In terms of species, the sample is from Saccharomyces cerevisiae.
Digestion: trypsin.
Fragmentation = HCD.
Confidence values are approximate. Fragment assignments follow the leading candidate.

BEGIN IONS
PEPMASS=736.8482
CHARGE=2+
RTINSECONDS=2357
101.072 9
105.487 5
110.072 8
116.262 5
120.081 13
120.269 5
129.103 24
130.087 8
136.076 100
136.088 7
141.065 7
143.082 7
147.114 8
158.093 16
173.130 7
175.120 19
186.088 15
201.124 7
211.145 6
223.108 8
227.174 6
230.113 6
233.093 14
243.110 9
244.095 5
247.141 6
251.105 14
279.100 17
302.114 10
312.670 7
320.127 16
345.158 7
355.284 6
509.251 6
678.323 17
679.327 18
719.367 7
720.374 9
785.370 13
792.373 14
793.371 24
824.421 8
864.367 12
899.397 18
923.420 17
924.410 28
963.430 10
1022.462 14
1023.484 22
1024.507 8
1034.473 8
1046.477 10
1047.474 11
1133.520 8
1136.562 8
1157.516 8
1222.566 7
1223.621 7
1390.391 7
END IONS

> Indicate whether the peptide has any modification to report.
No modification to report.

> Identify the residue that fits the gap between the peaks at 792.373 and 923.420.
The residue mass of methionine (M) is 131.040, which matches the gap of 131.047.

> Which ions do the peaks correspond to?
175.120 [y1 +R], 678.323 [y5], 792.373 [y6 +N], 923.420 [y7 +M], 1022.462 [y8 +V], 1222.566 [y10 +SI], 251.105 [b2 +YS], 158.093 [y1-NH3], 233.093 [b2-H2O], 320.127 [b3-H2O], 223.108 [a2], 345.158 [int. VMN], 136.076 [Imm-Y]

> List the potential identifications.
YSSIVMNPYNER
Confidence: 99%

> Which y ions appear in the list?
y1, y5, y6, y7, y8 and y10.

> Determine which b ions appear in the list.
b2.

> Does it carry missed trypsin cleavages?
No missed sites.

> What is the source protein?
COX3 mRNA-specific translational activator PET494 (PET494, P07390), residues 355 to 366.